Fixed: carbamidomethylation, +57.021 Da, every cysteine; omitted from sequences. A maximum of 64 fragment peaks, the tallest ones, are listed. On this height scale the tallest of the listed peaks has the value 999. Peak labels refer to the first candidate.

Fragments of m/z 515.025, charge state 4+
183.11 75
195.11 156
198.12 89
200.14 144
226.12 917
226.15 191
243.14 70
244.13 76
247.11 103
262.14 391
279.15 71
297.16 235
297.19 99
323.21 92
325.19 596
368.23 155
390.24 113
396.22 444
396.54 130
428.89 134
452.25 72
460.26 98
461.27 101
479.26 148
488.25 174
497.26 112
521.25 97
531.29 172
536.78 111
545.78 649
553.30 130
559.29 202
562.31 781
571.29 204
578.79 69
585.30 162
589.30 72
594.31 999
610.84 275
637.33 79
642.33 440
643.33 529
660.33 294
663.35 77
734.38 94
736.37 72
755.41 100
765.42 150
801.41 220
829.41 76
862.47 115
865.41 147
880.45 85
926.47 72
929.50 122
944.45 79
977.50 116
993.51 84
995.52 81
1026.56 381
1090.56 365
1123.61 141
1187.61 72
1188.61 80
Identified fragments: int(PP) 195.11 | int(PQ-CO) 198.12 | int(AK) 200.14 | int(PQ) 226.12 | int(PK) 226.15 | y2-H2O 244.13 | y2 262.14 | b3-H2O 279.15 | b3 297.16 | int(PPK) 323.21 | int(PQV) 325.19 | a4 368.23 | y3 390.24 | b4 396.22 | y10^3+ 396.54 | y11^3+ 428.89 | int(PPKE) 452.25 | y4 461.27 | y8-H2O^2+ 488.25 | y8^2+ 497.26 | a5 531.29 | y9-H2O^2+ 536.78 | y9^2+ 545.78 | b5 559.29 | y10-CH4SO^2+ 562.31 | y10-H2O^2+ 585.30 | y10^2+ 594.31 | b6-H2O 642.33 | b6 660.33 | y6 736.37 | b7-H2O 755.41 | y7-CH4SO 801.41 | y7 865.41 | y8-CH4SO 929.50 | y8 993.51 | y9-CH4SO 1026.56 | y9 1090.56 | y10-CH4SO 1123.61 | y10 1187.61 | y10 iso1 1188.61
Best match: APQVYTIPPPKEQM[Oxidation]AKDK (0.99)
Modifications: oxidation on M14
Molecular formula: C92H149N23O28S
Theoretical neutral mass: 2056.0663 Da
Share of listed intensity explained: 77%
Cleavages seen: 13 of 17
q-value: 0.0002
Neutral mass: 2056.071 Da
Stretches of unproven order: A1-Q3, Q13-M14, D17-K18

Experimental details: Peptides were produced with trypsin as the protease. Setup: Q Exactive, HCD.